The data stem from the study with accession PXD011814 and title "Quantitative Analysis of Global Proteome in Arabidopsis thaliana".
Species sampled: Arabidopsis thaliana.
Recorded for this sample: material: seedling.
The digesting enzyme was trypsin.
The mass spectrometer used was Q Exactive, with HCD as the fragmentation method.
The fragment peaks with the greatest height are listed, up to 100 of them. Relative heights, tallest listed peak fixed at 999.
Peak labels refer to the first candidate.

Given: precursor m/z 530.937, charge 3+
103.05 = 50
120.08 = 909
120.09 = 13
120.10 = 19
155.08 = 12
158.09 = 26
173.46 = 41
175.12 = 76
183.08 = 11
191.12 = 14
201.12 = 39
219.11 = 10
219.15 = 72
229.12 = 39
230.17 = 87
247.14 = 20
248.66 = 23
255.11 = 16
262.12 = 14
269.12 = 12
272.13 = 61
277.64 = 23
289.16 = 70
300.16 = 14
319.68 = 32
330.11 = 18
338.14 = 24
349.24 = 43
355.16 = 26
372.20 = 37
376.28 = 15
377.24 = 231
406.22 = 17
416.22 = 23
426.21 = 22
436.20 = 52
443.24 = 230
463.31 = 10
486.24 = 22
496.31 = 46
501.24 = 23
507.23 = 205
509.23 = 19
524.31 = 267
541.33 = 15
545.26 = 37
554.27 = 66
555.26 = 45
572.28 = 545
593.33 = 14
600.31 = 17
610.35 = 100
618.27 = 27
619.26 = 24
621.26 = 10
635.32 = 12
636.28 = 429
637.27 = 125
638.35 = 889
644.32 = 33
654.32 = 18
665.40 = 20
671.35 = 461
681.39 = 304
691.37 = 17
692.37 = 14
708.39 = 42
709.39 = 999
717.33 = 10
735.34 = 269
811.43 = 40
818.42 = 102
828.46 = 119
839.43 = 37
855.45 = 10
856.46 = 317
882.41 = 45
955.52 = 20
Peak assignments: {"175.12": "y1+ +R", "289.16": "y2+ +N", "436.20": "y3+ +M[Oxidation]", "507.23": "y4+ +A", "636.28": "y5+ +E", "735.34": "y6+ +V", "882.41": "y7+ +F", "377.24": "b1+ +[TMT6plex]-F", "524.31": "b2+ +F", "638.35": "b3+ +N", "709.39": "b4+ +A", "856.46": "b5+ +F", "955.52": "b6+ +V", "158.09": "y1-NH3+", "272.13": "y2-NH3+", "372.20": "y3-CH4SO+", "443.24": "y4-CH4SO+", "572.28": "y5-CH4SO+", "618.27": "y5-H2O+", "671.35": "y6-CH4SO+", "717.33": "y6-H2O+", "818.42": "y7-CH4SO+", "691.37": "b4-H2O+", "692.37": "b4-NH3+", "839.43": "b5-NH3+", "349.24": "a1+", "496.31": "a2+", "610.35": "a3+", "681.39": "a4+", "828.46": "a5+", "191.12": "int AF-CO", "201.12": "int VE-CO", "219.11": "int AF", "219.15": "int FV-CO", "229.12": "int VE", "247.14": "int FV", "262.12": "int FN", "300.16": "int VEA", "120.08": "F immonium", "230.17": "whole tag"}
Shortlist: {"[TMT6plex]-FFNAFVEAM[Oxidation]NR": "confident"}
PTMs: a TMT 6/10/11-plex tag on the N-terminus and oxidation on M9; Theoretical neutral mass: 1589.7863 Da; Matched intensity: 88%; Order not shown by the fragments: none